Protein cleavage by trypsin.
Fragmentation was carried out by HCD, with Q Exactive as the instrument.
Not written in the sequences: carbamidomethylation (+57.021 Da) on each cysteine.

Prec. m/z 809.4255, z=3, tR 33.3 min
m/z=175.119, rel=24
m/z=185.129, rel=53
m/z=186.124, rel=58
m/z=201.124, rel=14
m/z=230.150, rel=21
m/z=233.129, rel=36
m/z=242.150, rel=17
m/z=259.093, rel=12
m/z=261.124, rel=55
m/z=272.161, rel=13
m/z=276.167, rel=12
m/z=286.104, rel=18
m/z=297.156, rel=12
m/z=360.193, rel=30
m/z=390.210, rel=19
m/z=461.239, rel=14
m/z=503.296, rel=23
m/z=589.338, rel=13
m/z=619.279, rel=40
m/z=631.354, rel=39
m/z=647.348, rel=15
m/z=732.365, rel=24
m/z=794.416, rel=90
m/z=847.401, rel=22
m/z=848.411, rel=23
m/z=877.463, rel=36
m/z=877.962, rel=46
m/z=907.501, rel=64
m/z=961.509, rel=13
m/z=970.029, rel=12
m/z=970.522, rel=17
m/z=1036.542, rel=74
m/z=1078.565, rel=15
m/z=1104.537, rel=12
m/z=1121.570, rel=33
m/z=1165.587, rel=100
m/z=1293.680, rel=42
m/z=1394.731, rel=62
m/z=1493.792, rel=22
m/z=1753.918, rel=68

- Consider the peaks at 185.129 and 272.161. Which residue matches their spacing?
  A difference of 87.032 is observed; it matches serine (S), residue mass 87.032.

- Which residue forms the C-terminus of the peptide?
  Arginine, symbol R.

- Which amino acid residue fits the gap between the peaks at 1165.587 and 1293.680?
  That is a gap of 128.093, so it matches lysine (K) (residue mass 128.095).

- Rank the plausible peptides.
  * ALSSEGKPYVTKEELYQNLTR	0.99

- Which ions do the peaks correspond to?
  y1	175.119
b2	185.129
y3-H2O²⁺	186.124
int(LS)	201.124
int(TK)	230.150
int(PY-CO)	233.129
int(EE)	259.093
int(PY)	261.124
b3	272.161
y2	276.167
int(PYV)	360.193
int(PYVT)	461.239
y4	503.296
int(PYVTK)	589.338
y5	631.354
y10²⁺	647.348
y6	794.416
y14²⁺	877.463
y14²⁺ iso1	877.962
y7	907.501
y16-NH3²⁺	961.509
y16²⁺	970.029
y8	1036.542
y19²⁺	1121.570
y9	1165.587
y10	1293.680
y11	1394.731
y12	1493.792
y14	1753.918

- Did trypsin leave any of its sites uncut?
  1, located after K12.

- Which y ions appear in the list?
  y1, y2, y4, y5, y6, y7, y8, y9, y10, y11, y12, y14, y16 and y19.